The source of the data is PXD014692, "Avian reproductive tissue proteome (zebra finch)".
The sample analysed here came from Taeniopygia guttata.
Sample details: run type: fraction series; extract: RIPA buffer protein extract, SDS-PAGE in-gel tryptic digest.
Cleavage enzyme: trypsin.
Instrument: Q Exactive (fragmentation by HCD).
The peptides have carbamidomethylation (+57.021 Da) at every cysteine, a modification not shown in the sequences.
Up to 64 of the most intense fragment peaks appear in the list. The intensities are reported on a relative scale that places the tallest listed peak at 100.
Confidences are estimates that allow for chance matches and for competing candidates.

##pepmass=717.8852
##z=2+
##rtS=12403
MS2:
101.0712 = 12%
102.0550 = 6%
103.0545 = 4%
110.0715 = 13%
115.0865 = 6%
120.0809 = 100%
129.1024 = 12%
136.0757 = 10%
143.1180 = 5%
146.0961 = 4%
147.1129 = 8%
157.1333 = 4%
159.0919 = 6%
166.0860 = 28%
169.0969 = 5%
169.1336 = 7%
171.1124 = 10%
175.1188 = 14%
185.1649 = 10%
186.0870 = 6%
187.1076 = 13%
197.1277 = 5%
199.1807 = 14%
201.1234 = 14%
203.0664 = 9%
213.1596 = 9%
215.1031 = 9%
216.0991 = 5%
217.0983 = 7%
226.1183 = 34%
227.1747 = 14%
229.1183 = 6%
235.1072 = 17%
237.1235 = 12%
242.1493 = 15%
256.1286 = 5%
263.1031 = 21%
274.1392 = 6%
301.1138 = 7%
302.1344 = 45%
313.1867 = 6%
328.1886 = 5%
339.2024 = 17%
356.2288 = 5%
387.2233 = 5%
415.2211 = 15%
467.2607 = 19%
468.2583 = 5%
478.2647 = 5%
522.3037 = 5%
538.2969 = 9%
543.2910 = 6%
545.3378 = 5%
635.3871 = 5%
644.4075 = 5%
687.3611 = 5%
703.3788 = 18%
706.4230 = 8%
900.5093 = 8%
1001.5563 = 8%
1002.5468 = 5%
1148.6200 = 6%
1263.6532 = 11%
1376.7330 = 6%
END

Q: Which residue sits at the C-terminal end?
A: Phenylalanine (F)

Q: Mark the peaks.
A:
mz,ion
166.0860,y1 +F
237.1235,y2 +A
478.2647,y4 +LQ
703.3788,y6 +PQ
203.0664,b2 +SD
302.1344,b3 +V
415.2211,b4 +L
274.1392,a3
387.2233,a4
313.1867,internal LQA
328.1886,internal DVL
339.2024,internal PQL
467.2607,internal PQLQ
538.2969,internal PQLQA
101.0712,immonium Q
120.0809,immonium F

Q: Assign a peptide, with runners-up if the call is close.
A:
1. SDVLLGFPQLQAF | confident, 99%

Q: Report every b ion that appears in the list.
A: b2, b3 and b4.

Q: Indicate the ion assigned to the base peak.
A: Identity of m/z 120.0809: immonium F - the immonium ion of phenylalanine.

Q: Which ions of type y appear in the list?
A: y1, y2, y4 and y6.

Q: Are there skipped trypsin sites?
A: Count: 0.